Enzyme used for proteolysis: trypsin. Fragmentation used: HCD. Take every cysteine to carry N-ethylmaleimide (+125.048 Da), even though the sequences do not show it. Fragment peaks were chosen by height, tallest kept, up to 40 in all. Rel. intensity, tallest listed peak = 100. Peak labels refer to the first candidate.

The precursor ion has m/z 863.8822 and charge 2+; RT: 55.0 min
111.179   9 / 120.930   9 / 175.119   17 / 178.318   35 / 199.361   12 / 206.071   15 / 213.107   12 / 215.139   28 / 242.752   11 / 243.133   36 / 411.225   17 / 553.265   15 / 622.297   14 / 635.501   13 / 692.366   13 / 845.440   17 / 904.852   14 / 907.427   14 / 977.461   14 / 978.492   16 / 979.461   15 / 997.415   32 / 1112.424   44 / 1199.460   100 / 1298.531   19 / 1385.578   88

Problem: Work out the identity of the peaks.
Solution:
y9 1199.460
y11 1385.578
y8 1112.424
b2 243.133
y7 997.415
a2 215.139
y10 1298.531
b4-H2O 411.225
y1 175.119
y4 553.265

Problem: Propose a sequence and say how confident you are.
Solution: ELVSVSN[+0.9840]CTDYQSR
Assignment confidence: 0.98

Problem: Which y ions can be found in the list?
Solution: y1, y4, y7, y8, y9, y10 and y11.

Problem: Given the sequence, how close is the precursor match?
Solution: Calculated m/z: 863.8831; error: -1.0 ppm.